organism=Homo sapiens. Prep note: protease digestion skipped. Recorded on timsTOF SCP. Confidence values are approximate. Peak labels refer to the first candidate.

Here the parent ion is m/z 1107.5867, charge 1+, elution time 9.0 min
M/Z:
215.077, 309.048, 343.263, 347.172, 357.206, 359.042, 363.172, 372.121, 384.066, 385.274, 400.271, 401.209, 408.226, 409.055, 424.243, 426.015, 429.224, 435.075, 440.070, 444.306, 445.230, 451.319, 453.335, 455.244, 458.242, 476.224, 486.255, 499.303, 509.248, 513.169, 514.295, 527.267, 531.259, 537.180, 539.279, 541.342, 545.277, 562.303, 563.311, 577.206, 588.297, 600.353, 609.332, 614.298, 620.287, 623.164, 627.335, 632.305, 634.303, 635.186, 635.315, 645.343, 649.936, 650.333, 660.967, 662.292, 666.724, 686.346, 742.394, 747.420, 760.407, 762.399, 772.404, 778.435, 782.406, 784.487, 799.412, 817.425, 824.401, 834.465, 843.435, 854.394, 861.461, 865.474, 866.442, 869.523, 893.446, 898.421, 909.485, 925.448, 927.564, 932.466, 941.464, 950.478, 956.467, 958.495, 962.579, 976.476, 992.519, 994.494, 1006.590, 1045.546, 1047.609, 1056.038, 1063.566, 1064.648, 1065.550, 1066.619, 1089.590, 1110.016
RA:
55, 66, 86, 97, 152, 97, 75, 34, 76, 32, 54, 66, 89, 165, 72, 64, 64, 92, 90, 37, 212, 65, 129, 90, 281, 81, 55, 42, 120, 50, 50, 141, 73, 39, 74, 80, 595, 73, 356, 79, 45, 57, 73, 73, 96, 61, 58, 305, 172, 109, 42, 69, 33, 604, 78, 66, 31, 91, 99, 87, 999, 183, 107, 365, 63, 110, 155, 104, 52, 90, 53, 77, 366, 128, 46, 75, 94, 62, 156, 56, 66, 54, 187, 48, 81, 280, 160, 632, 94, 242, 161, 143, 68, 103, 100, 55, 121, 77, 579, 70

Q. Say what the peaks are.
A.
* 760.407 = b7
* 976.476 = b9
* 650.333 = y6
* 545.277 = b5
* 1089.590 = p-H2O
* 861.461 = b8
* 778.435 = y7
* 563.311 = y5
* 632.305 = b6
* 458.242 = b4
* 958.495 = b9-H2O
* 909.485 = y8
* 527.267 = b5-H2O
* 742.394 = b7-H2O
* 347.172 = int(MKS)
* 531.259 = int(PMKSS)
* 614.298 = b6-H2O
* 843.435 = b8-H2O

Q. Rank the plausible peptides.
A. TPMKSSKTDL
Conf.: near certain

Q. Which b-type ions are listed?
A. b4, b5, b6, b7, b8 and b9.

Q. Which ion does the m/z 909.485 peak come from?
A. The peak at m/z 909.485 comes from y8, that is, the last 8 residues (MKSSKTDL), charge 1+.

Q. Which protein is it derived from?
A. Phosphofurin acidic cluster sorting protein 1 (PACS1, Q6VY07), residues 481 to 490.

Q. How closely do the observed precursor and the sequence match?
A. Calculated m/z 1107.5714 implies an error of +13.8 ppm.